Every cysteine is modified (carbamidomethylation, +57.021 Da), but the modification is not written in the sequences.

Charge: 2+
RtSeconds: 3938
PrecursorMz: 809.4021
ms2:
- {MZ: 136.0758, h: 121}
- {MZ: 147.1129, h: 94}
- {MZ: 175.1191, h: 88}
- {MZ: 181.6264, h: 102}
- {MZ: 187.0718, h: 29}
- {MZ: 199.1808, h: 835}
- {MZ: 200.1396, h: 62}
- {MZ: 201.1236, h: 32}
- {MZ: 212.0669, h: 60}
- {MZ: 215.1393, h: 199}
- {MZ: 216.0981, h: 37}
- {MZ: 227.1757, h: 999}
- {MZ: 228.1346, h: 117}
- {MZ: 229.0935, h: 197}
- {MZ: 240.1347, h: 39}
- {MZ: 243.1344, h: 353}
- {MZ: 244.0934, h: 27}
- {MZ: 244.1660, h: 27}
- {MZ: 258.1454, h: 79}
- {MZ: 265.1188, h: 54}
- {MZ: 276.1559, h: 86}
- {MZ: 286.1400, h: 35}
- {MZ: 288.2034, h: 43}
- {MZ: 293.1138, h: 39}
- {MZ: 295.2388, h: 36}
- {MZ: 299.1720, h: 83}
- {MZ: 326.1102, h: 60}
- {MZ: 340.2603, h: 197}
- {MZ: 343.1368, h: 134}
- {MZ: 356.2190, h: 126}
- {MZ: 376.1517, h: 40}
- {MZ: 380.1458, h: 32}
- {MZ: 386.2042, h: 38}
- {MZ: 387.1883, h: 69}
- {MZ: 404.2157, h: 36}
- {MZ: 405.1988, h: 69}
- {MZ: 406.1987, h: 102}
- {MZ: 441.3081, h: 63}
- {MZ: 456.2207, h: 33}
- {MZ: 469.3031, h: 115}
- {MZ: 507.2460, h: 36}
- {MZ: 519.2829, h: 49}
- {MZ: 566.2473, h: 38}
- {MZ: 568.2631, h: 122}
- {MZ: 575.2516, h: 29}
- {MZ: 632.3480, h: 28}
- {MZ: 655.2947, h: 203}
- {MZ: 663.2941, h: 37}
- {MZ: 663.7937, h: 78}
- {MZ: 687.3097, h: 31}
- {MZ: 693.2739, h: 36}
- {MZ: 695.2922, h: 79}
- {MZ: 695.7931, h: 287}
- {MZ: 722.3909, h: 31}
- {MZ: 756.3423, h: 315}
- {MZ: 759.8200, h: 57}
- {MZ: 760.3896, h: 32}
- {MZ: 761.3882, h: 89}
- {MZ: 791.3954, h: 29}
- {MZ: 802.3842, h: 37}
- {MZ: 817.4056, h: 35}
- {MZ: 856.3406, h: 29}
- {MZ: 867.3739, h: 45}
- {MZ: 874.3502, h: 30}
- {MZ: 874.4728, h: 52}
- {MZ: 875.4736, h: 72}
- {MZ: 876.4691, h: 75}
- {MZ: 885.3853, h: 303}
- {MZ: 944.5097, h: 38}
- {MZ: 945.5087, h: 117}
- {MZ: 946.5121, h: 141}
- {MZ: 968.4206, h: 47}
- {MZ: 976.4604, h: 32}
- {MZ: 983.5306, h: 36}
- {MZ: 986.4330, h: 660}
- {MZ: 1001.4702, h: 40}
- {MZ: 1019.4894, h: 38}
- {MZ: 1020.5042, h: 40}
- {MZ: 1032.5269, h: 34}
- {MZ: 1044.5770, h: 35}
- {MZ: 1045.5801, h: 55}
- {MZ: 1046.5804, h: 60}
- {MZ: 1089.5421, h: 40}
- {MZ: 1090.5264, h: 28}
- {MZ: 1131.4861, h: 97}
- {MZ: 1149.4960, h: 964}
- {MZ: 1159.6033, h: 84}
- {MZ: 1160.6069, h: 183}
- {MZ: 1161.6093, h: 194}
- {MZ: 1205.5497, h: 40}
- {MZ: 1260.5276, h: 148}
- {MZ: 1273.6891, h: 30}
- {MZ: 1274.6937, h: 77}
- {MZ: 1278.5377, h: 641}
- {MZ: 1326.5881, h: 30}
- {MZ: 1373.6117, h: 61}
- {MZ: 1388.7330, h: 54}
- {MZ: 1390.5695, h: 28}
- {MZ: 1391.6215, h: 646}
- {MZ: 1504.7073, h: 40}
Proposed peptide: LLLEYTETSYEEK (prob. 0.99)
Modifications: none
Molecular formula: C73H112N14O27
Monoisotopic mass: 1616.7821 Da
Precursor mass error: +4.6 ppm
Explained intensity: 68%
Observed mass: 1616.790 Da
Residues the ladder does not order: none
Peak identities:
136.08 immonium Y
147.11 y1+
199.18 a2+
215.14 internal LE-CO
227.18 b2+
243.13 internal LE
258.15 y2-H2O+
265.12 internal YT
276.16 y2+
293.11 internal EY
340.26 b3+
356.22 internal LLE
380.15 internal SYE
387.19 y3-H2O+
405.20 y3+
406.20 internal LEY
441.31 a4+
469.30 b4+
507.25 internal LEYT
519.28 internal LLEY
566.25 y9-H2O++
568.26 y4+
575.25 y9++
655.29 y5+
687.31 y11-H2O++
756.34 y6+
867.37 y7-H2O+
885.39 y7+
968.42 y8-H2O+
986.43 y8+
1032.53 b9-H2O+
1131.49 y9-H2O+
1149.50 y9+
1260.53 y10-H2O+
1278.54 y10+
1373.61 y11-H2O+
1391.62 y11+
1504.71 y12+

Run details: Organism: Cricetulus griseus. Cells treated briefly with cycloheximide, pelleted, RIPA lysis with sonication, semi-automated SP3 tryptic digestion; nano-LC C18 (50 cm PepMap) 140 min gradient, Orbitrap Eclipse positive-mode DDA with HCD, Orbitrap MS2. Sample details: strain: CHO-K1GS (non-antibody producing); material: cell pellet; medium: CD FortiCHO with 4 mM L-glutamine; treatment: cycloheximide before harvest; dose: 100 µg/ml for 5 min; time: 96 h (exponential phase). Proteins were proteolysed with trypsin. Mass spectrometer Orbitrap Eclipse, fragmentation HCD.